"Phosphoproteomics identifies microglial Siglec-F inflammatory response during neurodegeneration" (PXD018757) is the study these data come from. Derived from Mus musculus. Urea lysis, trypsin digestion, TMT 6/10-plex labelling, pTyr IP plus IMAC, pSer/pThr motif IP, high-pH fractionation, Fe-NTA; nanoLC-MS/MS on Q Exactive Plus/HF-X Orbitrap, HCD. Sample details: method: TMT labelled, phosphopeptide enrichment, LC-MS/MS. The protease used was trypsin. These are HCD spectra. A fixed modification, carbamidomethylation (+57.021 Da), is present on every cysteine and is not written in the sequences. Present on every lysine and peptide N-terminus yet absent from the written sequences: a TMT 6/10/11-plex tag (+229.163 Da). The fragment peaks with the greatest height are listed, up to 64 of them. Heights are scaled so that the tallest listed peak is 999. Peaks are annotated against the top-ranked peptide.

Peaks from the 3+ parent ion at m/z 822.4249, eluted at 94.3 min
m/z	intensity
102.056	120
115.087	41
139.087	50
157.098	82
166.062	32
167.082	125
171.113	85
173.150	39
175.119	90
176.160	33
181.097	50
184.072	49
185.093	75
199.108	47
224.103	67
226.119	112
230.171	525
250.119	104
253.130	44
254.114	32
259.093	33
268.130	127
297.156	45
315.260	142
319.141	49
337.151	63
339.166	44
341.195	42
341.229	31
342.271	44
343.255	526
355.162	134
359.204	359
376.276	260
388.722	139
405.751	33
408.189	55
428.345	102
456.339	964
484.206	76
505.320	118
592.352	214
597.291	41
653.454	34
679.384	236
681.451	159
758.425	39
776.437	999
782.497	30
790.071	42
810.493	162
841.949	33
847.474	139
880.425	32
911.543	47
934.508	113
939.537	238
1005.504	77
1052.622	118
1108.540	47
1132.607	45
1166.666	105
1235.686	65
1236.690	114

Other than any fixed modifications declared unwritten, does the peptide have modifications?
Yes, namely phosphorylation on S9.

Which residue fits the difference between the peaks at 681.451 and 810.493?
Measured gap 129.042 versus residue mass 129.043: a match to glutamate (E).

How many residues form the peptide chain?
A total of 18 residues.

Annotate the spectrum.
376.276 = y1; 505.320 = y2; 592.352 = y3; 679.384 = y4; 776.437 = y5; 388.722 = y5++; 847.474 = y6; 934.508 = y7; 1132.607 = y9; 343.255 = b1; 456.339 = b2; 681.451 = b4; 810.493 = b5; 939.537 = b6; 1052.622 = b7; 1166.666 = b8; 758.425 = y5-H2O; 1235.686 = b9-H3PO4; 315.260 = a1; 428.345 = a2; 653.454 = a4; 782.497 = a5; 911.543 = a6; 157.098 = internal PS-CO; 167.082 = internal PS-H2O; 171.113 = internal PT-CO; 181.097 = internal PT-H2O; 185.093 = internal PS; 199.108 = internal PT; 226.119 = internal PQ; 259.093 = internal EE; 337.151 = internal PQE-H2O; 355.162 = internal PQE; 484.206 = internal PQEE; 597.291 = internal PQEEL; 102.056 = E immonium; 230.171 = intact tag

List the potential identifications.
IIPQEELNS[Phospho]PTSAPSSEK
Estimated confidence: high, 98%

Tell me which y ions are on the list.
y1, y2, y3, y4, y5, y6, y7 and y9.

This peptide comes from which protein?
Membrane-associated guanylate kinase, WW and PDZ domain-containing protein 2 (Magi2, Q9WVQ1), residues 1005 to 1022; number of other genes with the same peptide: 1.

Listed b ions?
b1, b2, b4, b5, b6, b7 and b8.